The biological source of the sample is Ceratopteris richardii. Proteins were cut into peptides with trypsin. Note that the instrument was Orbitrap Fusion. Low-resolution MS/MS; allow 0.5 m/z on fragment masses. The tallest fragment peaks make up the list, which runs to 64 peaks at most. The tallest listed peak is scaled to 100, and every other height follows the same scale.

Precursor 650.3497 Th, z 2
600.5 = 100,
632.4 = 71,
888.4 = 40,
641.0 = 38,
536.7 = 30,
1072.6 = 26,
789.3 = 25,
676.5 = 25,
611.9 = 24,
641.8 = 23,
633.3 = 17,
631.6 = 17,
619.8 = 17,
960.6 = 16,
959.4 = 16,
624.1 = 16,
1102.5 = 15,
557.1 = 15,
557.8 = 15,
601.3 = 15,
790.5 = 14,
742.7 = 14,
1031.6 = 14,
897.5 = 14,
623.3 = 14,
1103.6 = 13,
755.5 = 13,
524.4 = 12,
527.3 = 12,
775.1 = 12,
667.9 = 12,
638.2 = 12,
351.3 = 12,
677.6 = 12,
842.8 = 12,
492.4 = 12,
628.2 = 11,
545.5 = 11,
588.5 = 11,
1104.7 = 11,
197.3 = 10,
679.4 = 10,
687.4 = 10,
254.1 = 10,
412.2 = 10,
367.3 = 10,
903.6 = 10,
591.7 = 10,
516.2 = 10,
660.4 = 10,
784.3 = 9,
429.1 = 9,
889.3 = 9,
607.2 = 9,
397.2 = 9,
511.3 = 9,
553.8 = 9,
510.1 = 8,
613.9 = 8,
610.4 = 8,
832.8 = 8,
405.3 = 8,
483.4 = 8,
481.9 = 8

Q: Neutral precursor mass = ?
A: 1298.685 Da, obtained as 2 × (m/z − 1.00728).

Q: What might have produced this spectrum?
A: INLADLDAALDR
Match confidence: 99%
Other candidates: none close

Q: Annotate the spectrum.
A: 660.4 [y6] | 888.4 [y8] | 959.4 [y9] | 1072.6 [y10] | 536.7 [y10(2+)] | 412.2 [b4] | 527.3 [b5] | 755.5 [b7] | 897.5 [b9] | 510.1 [b5-NH3] | 623.3 [b6-NH3] | 641.0 [prec-H2O(2+)] | 889.3 [y8 iso1]